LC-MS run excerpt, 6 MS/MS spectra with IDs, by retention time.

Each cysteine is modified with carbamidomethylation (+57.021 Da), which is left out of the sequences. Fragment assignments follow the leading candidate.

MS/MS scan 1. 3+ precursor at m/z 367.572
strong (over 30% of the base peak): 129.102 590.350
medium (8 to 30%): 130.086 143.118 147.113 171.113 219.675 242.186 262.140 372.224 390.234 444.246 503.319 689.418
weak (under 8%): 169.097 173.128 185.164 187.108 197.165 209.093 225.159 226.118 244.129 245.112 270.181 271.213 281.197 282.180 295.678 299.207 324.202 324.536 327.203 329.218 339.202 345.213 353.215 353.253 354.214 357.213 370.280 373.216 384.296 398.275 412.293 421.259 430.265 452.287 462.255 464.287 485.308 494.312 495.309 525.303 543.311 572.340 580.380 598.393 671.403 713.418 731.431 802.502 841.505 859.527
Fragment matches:
- y1 +K, 147.113
- y2 +D, 262.140
- y3 +K, 390.234
- y4 +I, 503.319
- y5 +S, 590.350
- y5^2+, 295.678
- y6 +V, 689.418
- y6^2+, 345.213
- y7 +L, 802.502
- y8 +G, 859.527
- y8^2+, 430.265
- y9^2+ +K, 494.312
- b2 +LK, 242.186
- b3 +G, 299.207
- b4 +L, 412.293
- b6 +VS, 598.393
- y1-H2O, 129.102
- y1-NH3, 130.086
- y2-H2O, 244.129
- y2-NH3, 245.112
- y3-H2O, 372.224
- y3-NH3^2+, 187.108
- y4-H2O, 485.308
- y5-H2O, 572.340
- y6-H2O, 671.403
- y8-H2O, 841.505
- y8-H2O^2+, 421.259
- b2-NH3, 225.159
- b3-H2O, 281.197
- b3-NH3, 282.180
- b6-H2O, 580.380
- a3, 271.213
- a4, 384.296
- int(GL-CO), 143.118
- int(GL), 171.113
- int(GLV), 270.181
- int(SIK), 329.218
- int(IKD), 357.213
- int(KGLV), 398.275
- int(SIKD), 444.246
Peptide: LKGLVSIKDK 0.99
Order taken from the database: none

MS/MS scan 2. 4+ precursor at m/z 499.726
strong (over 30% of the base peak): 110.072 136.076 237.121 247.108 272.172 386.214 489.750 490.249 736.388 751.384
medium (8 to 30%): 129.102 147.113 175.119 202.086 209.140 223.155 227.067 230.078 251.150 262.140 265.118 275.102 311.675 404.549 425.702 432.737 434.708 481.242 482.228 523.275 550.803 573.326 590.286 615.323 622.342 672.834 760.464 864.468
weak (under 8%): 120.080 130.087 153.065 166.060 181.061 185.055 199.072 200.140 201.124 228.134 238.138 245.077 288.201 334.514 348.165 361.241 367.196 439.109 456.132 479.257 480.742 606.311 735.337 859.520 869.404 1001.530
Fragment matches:
- y1 +R, 175.119
- y2 +P, 272.172
- y3 +N, 386.214
- y4 +H, 523.275
- y4^2+, 262.140
- y5 +V, 622.342
- y5^2+, 311.675
- y6 +E, 751.384
- y7 +I, 864.468
- y7^2+, 432.737
- y8 +H, 1001.530
- y8^3+, 334.514
- y9^2+ +V, 550.803
- y10^2+ +E, 615.323
- y11^2+ +D, 672.834
- b2-H2O, 275.102
- a2, 265.118
- int(HI-CO), 223.155
- int(ED-H2O), 227.067
- int(DN), 230.078
- int(ED), 245.077
- int(HI), 251.150
- Imm-H, 110.072
- Imm-Y, 136.076
Peptide: EYEDNDEVHIEVHNPR as its M+1 isotope 0.90
Order taken from the database: E1-N5

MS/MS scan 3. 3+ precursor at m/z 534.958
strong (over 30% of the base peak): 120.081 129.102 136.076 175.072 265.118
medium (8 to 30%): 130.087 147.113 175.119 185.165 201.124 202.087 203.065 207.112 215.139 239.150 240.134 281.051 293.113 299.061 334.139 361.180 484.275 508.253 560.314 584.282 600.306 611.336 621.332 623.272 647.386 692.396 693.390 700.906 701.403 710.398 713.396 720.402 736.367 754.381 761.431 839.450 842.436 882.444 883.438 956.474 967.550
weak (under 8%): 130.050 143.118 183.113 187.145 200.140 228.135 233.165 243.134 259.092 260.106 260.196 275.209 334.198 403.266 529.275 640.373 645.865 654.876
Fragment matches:
- y1 +K, 147.113
- y2 +K, 275.209
- y3 +Q, 403.266
- y5 +LM, 647.386
- y6 +N, 761.431
- y12^2+, 700.906
- b2 +DS, 203.065
- b5 +GLR, 529.275
- b6 +A, 600.306
- b7 +I, 713.396
- b8 +E, 842.436
- b9 +N, 956.474
- y1-H2O, 129.102
- y1-NH3, 130.087
- y12-NH3^2+, 692.396
- a2, 175.072
- y12^2+ M+1, 701.403
Peptide: DSGLRAIENLMQKK 0.99
Order taken from the database: D1-S2, G3-R5, L10-M11

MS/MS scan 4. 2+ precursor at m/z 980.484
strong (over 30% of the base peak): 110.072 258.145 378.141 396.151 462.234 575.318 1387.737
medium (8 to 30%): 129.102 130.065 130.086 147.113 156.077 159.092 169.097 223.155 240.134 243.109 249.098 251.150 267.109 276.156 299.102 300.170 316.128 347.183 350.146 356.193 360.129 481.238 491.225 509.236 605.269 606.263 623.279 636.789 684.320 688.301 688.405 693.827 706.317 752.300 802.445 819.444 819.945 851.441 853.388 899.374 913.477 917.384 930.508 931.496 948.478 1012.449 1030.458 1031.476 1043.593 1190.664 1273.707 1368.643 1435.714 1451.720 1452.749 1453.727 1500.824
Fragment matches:
- y1 +K, 147.113
- y2 +E, 276.156
- y3 +W, 462.234
- y4 +L, 575.318
- y5 +L, 688.405
- y6 +N, 802.445
- y7 +Q, 930.508
- y8 +I, 1043.593
- y9 +F, 1190.664
- y11 +NM[Oxidation], 1451.720
- y13^2+ +HL, 851.441
- b3 +EEH, 396.151
- b4 +L, 509.236
- b5 +N, 623.279
- b7 +M[Oxidation]F, 917.384
- b8 +I, 1030.458
- b10^2+ +QN, 636.789
- y1-H2O, 129.102
- y1-NH3, 130.086
- y2-H2O, 258.145
- y7-NH3, 913.477
- y11-CH4SO, 1387.737
- y12-CH4SO, 1500.824
- y13-CH4SO^2+, 819.444
- b3-H2O, 378.141
- b4-H2O, 491.225
- b5-H2O, 605.269
- b6-CH4SO, 706.317
- b6-H2O, 752.300
- b7-CH4SO, 853.388
- b7-H2O, 899.374
- b8-H2O, 1012.449
- b11-H2O^2+, 684.320
- a4, 481.238
- int(HL-CO), 223.155
- int(QN), 243.109
- int(EH-H2O), 249.098
- int(HL), 251.150
- int(EH), 267.109
- int(LW), 300.170
- int(WE), 316.128
- int(IQN), 356.193
- Imm-H, 110.072
- Imm-W, 159.092
- y13-CH4SO^2+ M+1, 819.945
Peptide: EEHLNM[Oxidation]FIQNLLWEK 0.99
Order taken from the database: none

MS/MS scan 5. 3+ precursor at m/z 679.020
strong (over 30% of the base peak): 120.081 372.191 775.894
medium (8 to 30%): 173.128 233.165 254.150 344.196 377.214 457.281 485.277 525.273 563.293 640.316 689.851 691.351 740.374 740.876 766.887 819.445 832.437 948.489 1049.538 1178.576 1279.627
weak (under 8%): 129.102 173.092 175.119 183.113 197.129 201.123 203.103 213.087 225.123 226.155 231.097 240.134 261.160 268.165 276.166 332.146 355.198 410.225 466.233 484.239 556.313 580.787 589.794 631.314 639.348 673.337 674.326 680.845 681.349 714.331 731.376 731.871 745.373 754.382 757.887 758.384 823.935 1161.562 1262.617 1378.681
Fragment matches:
- y1 +R, 175.119
- y2 +T, 276.166
- y3 +T, 377.214
- y4 +W, 563.293
- y5 +Q, 691.351
- y6 +K, 819.445
- y6^2+, 410.225
- y7 +E, 948.489
- y8 +T, 1049.538
- y8^2+, 525.273
- y9 +E, 1178.576
- y9^2+, 589.794
- y10 +T, 1279.627
- y10^2+, 640.316
- y11^2+ +V, 689.851
- y12^2+ +T, 740.374
- y13^2+ +A, 775.894
- y14^2+ +I, 832.437
- b2 +[Gln->pyro-Glu]-QL, 225.123
- b3 +F, 372.191
- b4 +I, 485.277
- b5 +A, 556.313
- y5-NH3, 674.326
- y7-NH3^2+, 466.233
- y9-NH3, 1161.562
- y9-H2O^2+, 580.787
- y10-H2O^2+, 631.314
- y11-H2O^2+, 680.845
- y12-H2O^2+, 731.376
- y13-H2O^2+, 766.887
- b6-H2O, 639.348
- a2, 197.129
- a3, 344.196
- a4, 457.281
- int(AT), 173.092
- int(TV-CO), 173.128
- int(TV-H2O), 183.113
- int(TV), 201.123
- int(TT), 203.103
- int(TE-H2O), 213.087
- int(TE), 231.097
- int(LF-CO), 233.165
- int(LF), 261.160
- int(TET), 332.146
- Imm-F, 120.081
- y11-H2O^2+ M+1, 681.349
- y12-H2O^2+ M+1, 731.871
- y12^2+ M+1, 740.876
Peptide: [Gln->pyro-Glu]-QLFIATVTETEKQWTTR 0.99
Order taken from the database: Q1-L2

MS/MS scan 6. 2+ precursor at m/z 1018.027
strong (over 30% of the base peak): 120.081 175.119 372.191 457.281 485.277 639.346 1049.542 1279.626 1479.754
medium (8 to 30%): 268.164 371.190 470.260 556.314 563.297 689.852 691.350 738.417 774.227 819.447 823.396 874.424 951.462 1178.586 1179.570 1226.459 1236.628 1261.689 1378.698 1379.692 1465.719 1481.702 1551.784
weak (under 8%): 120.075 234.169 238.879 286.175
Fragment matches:
- y1 +R, 175.119
- y4 +WTT, 563.297
- y5 +Q, 691.350
- y6 +K, 819.447
- y8 +TE, 1049.542
- y9 +E, 1178.586
- y10 +T, 1279.626
- y11 +V, 1378.698
- y11^2+, 689.852
- y12 +T, 1479.754
- b3 +[Gln->pyro-Glu]-QLF, 372.191
- b4 +I, 485.277
- b5 +A, 556.314
- b6-H2O, 639.346
- b7-H2O, 738.417
- a4, 457.281
- int(IAT-H2O), 268.164
- int(IAT), 286.175
- Imm-F, 120.081
- y11 M+1, 1379.692
Peptide: [Gln->pyro-Glu]-QLFIATVTETEKQWTTR 0.99
Order taken from the database: Q1-F3, T10-E11, W14-T16

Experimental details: Sample source (organism): Homo sapiens. Digestion protease: trypsin. The fragments were produced by HCD.